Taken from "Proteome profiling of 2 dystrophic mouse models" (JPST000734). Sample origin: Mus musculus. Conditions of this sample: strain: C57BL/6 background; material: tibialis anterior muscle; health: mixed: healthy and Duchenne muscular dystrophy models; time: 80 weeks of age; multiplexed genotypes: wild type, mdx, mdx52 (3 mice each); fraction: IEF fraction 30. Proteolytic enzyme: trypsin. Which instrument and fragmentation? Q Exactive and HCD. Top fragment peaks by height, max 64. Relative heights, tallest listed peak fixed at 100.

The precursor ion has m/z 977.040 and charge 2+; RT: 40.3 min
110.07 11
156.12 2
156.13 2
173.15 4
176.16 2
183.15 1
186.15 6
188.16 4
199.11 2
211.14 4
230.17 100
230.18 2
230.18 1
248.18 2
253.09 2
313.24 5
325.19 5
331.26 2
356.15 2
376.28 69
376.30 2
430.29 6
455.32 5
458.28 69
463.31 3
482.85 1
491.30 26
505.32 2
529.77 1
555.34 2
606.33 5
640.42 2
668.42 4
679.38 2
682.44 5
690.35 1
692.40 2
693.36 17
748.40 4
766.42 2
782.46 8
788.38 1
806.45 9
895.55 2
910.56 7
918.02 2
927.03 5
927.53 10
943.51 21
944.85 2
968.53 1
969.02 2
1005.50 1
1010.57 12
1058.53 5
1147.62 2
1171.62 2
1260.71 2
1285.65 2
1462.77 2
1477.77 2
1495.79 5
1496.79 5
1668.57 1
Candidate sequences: {"[TMT6plex]-K[Succinyl]PLNIDHLSDDK[TMT6plex]": "90%"}
Chemical formula: C80[13C]8H143N19[15N]2O28
Calculated monoisotopic mass: 1952.0621 Da
Intensity explained: 81%
Backbone bonds with an ion: 11 of 11
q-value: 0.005
Protein match: Troponin T, fast skeletal muscle (Tnnt3, Q9QZ47)
Residues: 198-209
Protein's organism: Mus musculus
Fragment ions:
110.07 → imm H
183.15 → int. PL-CO
211.14 → int. PL
230.17 → whole tag
253.09 → int. DH
325.19 → int. PLN
376.28 → y1
430.29 → a1
458.28 → b1
491.30 → y2
529.77 → y7^2
555.34 → b2
606.33 → y3
640.42 → a3
668.42 → b3
690.35 → int. PLNIDH
693.36 → y4
748.40 → y11^2
782.46 → b4
806.45 → y5
895.55 → b5
943.51 → y6
968.53 → precursor-NH3^2
1010.57 → b6
1058.53 → y7
1171.62 → y8
1260.71 → b8
1285.65 → y9
1462.77 → b10
1495.79 → y11
1496.79 → y11 13C